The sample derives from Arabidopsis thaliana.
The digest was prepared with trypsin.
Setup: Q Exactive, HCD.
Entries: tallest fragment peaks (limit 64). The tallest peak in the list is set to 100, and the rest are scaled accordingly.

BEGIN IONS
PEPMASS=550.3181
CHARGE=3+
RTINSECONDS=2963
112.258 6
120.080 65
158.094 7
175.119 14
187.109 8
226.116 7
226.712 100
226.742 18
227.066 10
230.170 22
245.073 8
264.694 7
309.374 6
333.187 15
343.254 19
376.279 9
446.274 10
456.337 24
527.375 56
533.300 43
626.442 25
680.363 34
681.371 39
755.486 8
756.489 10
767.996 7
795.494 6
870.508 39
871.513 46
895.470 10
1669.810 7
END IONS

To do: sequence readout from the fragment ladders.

The precursor's neutral mass is 1647.932 Da, given m/z 550.3181 and charge 3+.

The y series goes from the C-terminus, and its starting value is water plus a proton (19.018):
y1 175.119: +156.101 = R
y3 333.187: +158.068 = a mass that would fit A + S, or G + T
y4 446.274: +113.087 = L/I
y5 533.300: +87.026 = S
y6 680.363: +147.063 = F
Subtracting the last y ion from MH+: 968.58 = a gap, not read here

b series, read from the N-terminus, starting from a proton (1.007):
b1 343.254: +342.247 = L/I with the terminal +229.16
b2 456.337: +113.083 = L/I
b3 527.375: +71.038 = A
b4 626.442: +99.067 = V
b5 755.486: +129.044 = E
b6 870.508: +115.022 = D

Across the two ladders, b 870.508 to the complement of y 680.363: 99.08 = V

The steps fix [TMT6plex]-LLAVEDVFSL<158.068>R, where a mass stands for residues that they leave open. L = Leu or Ile.

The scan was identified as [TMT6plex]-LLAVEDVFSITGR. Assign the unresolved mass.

158.068: TG, 158.069 by calculation
The peptide's calculated mass is 1647.940 Da.

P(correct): 99%
Explained peaks:
- Imm-F, 120.080
- y1-NH3, 158.094
- y1, 175.119
- internal-ED-H2O, 227.066
- cleaved tag, 230.170
- internal-ED, 245.073
- y3, 333.187
- b1, 343.254
- y4, 446.274
- b2, 456.337
- b3, 527.375
- y5, 533.300
- b4, 626.442
- y6, 680.363
- b5, 755.486
- b6, 870.508